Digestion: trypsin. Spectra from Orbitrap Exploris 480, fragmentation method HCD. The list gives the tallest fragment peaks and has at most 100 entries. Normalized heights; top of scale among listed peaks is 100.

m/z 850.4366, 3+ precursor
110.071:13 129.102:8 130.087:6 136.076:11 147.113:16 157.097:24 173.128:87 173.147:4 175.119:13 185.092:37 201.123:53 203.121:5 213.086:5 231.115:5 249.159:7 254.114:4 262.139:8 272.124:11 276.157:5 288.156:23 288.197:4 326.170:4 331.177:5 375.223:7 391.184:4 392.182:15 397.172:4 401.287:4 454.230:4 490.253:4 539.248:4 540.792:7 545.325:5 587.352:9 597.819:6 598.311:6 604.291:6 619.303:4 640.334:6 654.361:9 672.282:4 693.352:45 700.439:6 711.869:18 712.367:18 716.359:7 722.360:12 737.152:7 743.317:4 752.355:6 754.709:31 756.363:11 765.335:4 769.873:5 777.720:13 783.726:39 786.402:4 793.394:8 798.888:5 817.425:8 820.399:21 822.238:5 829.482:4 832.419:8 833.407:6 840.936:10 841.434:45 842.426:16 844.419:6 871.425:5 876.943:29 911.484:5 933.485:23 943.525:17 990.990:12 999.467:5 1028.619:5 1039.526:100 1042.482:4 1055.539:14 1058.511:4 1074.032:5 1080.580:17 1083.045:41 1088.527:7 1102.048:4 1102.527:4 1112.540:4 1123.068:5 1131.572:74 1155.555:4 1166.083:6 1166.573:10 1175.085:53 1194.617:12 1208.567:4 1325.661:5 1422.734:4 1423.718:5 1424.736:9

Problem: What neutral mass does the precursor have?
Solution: With 1.00728 as the proton mass, (m/z − 1.00728) × 3 = 2548.288 Da.

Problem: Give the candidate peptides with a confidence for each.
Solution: SISPSPDILTDRPDSGPPLNVEDK
Probability: 99%

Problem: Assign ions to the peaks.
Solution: y1 (147.113); y2 (262.139); y3 (391.184); y4 (490.253); y5 (604.291); y8 (911.484); y10 (1055.539); y13 (1423.718); y13++ (712.367); y14++ (769.873); y15++ (820.399); y16++ (876.943); y17++ (933.485); y18++ (990.990); y19++ (1039.526); y20++ (1083.045); y21++ (1131.572); y21+++ (754.709); y22++ (1175.085); y22+++ (783.726); b2 (201.123); b3 (288.156); y1-H2O (129.102); y1-NH3 (130.087); y20-H2O++ (1074.032); y21-NH3++ (1123.068); y22-H2O++ (1166.083); y22-NH3++ (1166.573); b5-H2O (454.230); a2 (173.128); parent-H2O+++ (844.419); int. SP-CO (157.097); int. SP (185.092); int. PD (213.086); int. SPS-H2O (254.114); int. SPS (272.124); int. PDI (326.170); int. PSPD (397.172)